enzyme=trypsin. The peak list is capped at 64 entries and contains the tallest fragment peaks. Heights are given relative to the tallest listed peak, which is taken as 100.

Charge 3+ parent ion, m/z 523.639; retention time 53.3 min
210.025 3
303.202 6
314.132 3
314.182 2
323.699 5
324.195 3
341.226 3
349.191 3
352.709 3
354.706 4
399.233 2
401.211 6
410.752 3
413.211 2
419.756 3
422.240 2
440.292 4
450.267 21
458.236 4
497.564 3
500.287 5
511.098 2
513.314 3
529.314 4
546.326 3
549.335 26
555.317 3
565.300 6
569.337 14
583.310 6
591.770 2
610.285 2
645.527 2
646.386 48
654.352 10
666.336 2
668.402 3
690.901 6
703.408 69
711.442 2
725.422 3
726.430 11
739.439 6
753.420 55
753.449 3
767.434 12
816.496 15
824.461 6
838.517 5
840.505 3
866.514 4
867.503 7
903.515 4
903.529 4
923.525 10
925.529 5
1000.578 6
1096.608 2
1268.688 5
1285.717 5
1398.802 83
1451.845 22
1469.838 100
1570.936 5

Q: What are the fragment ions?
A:
303.202: y3 +GVK
450.267: y4 +F
549.335: y5 +V
646.386: y6 +P
323.699: y6 2+
703.408: y7 +G
816.496: y8 +L
903.529: y9 +S
1000.578: y10 +P
1285.717: y12 +RE
1398.802: y13 +L
1469.838: y14 +A
440.292: b4
569.337: b5 +E
753.420: b7 +PS
923.525: b9 +LG
1268.688: y12-NH3
690.901: y13-H2O 2+
725.422: a7
314.132: internal-EPS
341.226: internal-ALR
399.233: internal-LRE
500.287: internal-PVFGV

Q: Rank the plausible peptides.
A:
  VALREPSLGPVFGVK 0.99